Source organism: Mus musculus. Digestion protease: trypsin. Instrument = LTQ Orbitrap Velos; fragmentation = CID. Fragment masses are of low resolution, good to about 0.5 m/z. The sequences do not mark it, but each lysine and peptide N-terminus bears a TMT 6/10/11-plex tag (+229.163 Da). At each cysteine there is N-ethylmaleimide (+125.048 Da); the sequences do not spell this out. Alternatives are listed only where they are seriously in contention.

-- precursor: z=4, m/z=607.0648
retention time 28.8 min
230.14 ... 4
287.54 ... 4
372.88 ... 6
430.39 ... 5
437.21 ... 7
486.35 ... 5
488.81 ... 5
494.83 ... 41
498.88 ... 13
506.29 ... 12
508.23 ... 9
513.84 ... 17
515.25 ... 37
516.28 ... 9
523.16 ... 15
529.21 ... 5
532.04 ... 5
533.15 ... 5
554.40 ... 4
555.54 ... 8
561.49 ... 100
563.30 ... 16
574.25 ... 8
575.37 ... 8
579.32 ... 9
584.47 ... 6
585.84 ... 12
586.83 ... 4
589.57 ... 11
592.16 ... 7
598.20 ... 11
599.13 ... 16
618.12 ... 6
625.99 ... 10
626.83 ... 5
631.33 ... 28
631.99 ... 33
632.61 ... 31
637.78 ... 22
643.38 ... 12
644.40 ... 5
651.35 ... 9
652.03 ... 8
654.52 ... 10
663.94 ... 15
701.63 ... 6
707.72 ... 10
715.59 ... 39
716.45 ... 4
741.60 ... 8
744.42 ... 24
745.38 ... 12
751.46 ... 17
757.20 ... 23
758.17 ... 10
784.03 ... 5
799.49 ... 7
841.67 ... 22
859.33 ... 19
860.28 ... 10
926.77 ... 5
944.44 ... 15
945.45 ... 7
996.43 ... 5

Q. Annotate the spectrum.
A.
  372.88 y6++
  430.39 y7++
  437.21 y3+
  494.83 y10+++
  498.88 y8++
  515.25 b3+
  516.28 b3+ isotope
  523.16 b9+++
  561.49 b10+++
  574.25 y4+
  631.33 y5+
  637.78 y13+++
  643.38 b4+
  644.40 b4+ isotope
  651.35 b7++
  663.94 b13+++
  715.59 b8++
  741.60 y10++
  744.42 y6+
  745.38 y6+ isotope
  784.03 b9++
  841.67 b10++
  859.33 y7+
  860.28 y7+ isotope
  944.44 b6+
  945.45 b6+ isotope
  996.43 y8+

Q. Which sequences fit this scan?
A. IGDQWDKQHDLGHMMR - 99%

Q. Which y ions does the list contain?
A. y3, y4, y5, y6, y7, y8, y10 and y13.